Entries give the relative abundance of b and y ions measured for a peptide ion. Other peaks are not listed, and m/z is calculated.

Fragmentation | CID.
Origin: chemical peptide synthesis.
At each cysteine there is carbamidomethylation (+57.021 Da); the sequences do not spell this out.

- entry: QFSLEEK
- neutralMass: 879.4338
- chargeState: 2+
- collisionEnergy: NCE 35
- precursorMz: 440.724
peak_mz,Rel. Int.,Annotation
147.113,5,y1
276.134,58,b2
276.155,58,y2
303.161,7,y5++
363.166,1,b3
376.695,1,y6++
405.198,100,y3
476.250,1,b4
518.282,22,y4
605.293,65,b5
605.314,65,y5
734.336,1,b6
752.383,2,y6

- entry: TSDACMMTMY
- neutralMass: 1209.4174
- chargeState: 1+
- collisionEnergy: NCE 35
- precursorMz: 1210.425
peak_mz,Rel. Int.,Annotation
375.151,1,b4
414.169,1,y3
535.182,2,b5
545.210,1,y4
666.222,11,b6
676.250,5,y5
797.263,27,b7
836.281,8,y6
898.310,30,b8
907.318,2,y7
1022.345,1,y8
1029.351,100,b9
1109.377,1,y9

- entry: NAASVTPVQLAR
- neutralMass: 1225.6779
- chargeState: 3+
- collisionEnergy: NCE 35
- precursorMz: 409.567
peak_mz,Rel. Int.,Annotation
175.119,6,y1
180.124,2,y3++
186.087,4,b2
244.153,12,y4++
246.156,7,y2
257.124,4,b3
293.687,40,y5++
342.214,100,y6++
344.156,4,b4
359.240,21,y3
442.272,1,y8++
443.225,12,b5
487.299,46,y4
521.306,7,y10++
544.273,36,b6
586.367,36,y5
641.325,3,b7
683.420,16,y6
740.394,5,b8
784.468,1,y7
868.452,1,b9

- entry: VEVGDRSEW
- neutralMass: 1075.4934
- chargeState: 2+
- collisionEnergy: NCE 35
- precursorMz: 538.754
peak_mz,Rel. Int.,Annotation
205.097,15,y1
229.118,50,b2
289.140,1,y4++
328.187,10,b3
334.140,1,y2
372.188,1,b7++
375.164,1,y6++
385.208,2,b4
421.172,1,y3
424.698,30,y7++
436.709,3,b8++
489.220,3,y8++
500.235,2,b5
577.273,4,y4
656.336,4,b6
692.300,6,y5
743.368,4,b7
749.321,51,y6
848.390,100,y7
872.411,45,b8
977.432,3,y8

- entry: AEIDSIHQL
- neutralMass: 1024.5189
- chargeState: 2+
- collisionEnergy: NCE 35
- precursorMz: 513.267
peak_mz,Rel. Int.,Annotation
201.087,49,b2
260.160,4,y2
299.171,1,y5++
314.171,14,b3
356.685,1,y6++
383.690,2,b7++
397.219,40,y3
413.227,31,y7++
429.198,14,b4
477.748,3,y8++
510.303,1,y4
516.230,5,b5
597.336,31,y5
629.314,11,b6
712.362,81,y6
766.373,5,b7
825.446,100,y7
894.432,4,b8
954.489,1,y8

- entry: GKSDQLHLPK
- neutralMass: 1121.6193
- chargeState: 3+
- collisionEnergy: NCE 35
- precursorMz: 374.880
peak_mz,Rel. Int.,Annotation
147.113,3,y1
179.128,1,y3++
186.124,10,b2
244.166,10,y2
247.658,6,y4++
258.624,1,b5++
273.156,1,b3
304.200,1,y5++
315.166,1,b6++
357.250,14,y3
368.229,5,y6++
383.696,7,b7++
388.183,5,b4
425.743,8,y7++
440.238,10,b8++
469.259,100,y8++
488.764,10,b9++
494.309,8,y4
516.241,3,b5
533.306,1,y9++
607.393,3,y5
629.325,2,b6
735.451,1,y6
766.384,1,b7
850.478,1,y7
879.468,2,b8
937.510,1,y8

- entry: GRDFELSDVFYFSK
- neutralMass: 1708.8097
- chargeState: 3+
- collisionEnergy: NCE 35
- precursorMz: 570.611
peak_mz,Rel. Int.,Annotation
165.082,1,b3++
191.110,1,y3++
214.130,1,b2
234.145,4,y2
272.642,1,y4++
303.138,1,b5++
329.157,1,b3
346.176,7,y5++
359.680,9,b6++
381.213,12,y3
395.710,6,y6++
403.196,14,b7++
453.224,5,y7++
460.709,19,b8++
476.225,1,b4
496.740,33,y8++
510.243,100,b9++
544.277,34,y4
553.282,21,y9++
583.777,17,b10++
605.268,9,b5
617.803,1,y10++
665.309,9,b11++
691.337,88,y11++
691.345,88,y5
718.352,13,b6
738.843,9,b12++
748.851,1,y12++
782.359,10,b13++
790.413,15,y6
805.384,6,b7
826.901,2,y13++
905.440,11,y7
920.411,12,b8
992.472,6,y8
1019.479,3,b9
1105.556,1,y9
1166.548,1,b10
1329.611,1,b11
1476.679,1,b12
1496.694,1,y12

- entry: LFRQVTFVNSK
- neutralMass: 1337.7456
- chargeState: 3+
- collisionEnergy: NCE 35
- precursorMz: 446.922
peak_mz,Rel. Int.,Annotation
147.113,2,y1
174.598,1,y3++
209.134,1,b3++
224.132,1,y4++
234.145,9,y2
261.160,6,b2
273.163,3,b4++
297.666,13,y5++
322.698,20,b5++
348.188,30,y3
348.190,30,y6++
373.221,57,b6++
417.261,3,b3
447.256,1,y4
461.753,1,y8++
496.290,3,b8++
539.804,50,y9++
545.319,7,b4
553.311,1,b9++
594.325,100,y5
613.338,36,y10++
644.388,18,b5
695.372,47,y6
745.436,13,b6
794.441,1,y7
892.504,1,b7